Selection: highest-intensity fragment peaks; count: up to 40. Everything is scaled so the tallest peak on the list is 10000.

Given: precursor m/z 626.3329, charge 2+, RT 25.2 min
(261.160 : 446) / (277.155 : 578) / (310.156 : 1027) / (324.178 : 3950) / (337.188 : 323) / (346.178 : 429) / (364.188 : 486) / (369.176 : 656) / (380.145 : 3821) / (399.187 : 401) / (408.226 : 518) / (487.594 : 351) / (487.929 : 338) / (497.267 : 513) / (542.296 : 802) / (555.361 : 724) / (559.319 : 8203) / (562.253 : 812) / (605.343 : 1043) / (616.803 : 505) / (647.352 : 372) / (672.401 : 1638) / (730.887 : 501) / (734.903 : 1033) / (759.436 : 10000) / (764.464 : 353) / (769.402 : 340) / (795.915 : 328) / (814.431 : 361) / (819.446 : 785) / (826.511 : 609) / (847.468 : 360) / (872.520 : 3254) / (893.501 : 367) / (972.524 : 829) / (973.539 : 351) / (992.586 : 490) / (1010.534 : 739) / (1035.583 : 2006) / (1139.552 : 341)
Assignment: SEYISIPSLSR, probability 0.99
Mods: none | Monoisotopic mass: 1250.6507 Da | Explained intensity: 63% | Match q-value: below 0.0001 | Protein: Uncharacterized protein (MXAN_7136, Q1CWH4) | Organism: Myxococcus xanthus | Residues whose order the peaks leave open: S1-E2, P7-R11
Assigned peaks:
277.16,YI internal
346.18,YIS-H2O internal
364.19,YIS internal
380.15,b3
542.30,y5-NH3
559.32,y5
562.25,b5-H2O
672.40,y6
759.44,y7
872.52,y8
1035.58,y9

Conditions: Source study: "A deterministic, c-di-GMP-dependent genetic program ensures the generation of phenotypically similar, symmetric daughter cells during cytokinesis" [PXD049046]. The sample originates from Myxococcus xanthus. Cells with biotin 100 µM and cephalexin 35 µg/ml for 4 h; RIPA lysis, streptavidin bead enrichment, on-bead trypsin digest, C18 desalting; nanoLC C18 40 min gradient, Orbitrap Exploris 480, data-dependent acquisition. Enzyme: trypsin. The fragmentation method was HCD, and the measurements were made on Orbitrap Exploris 480.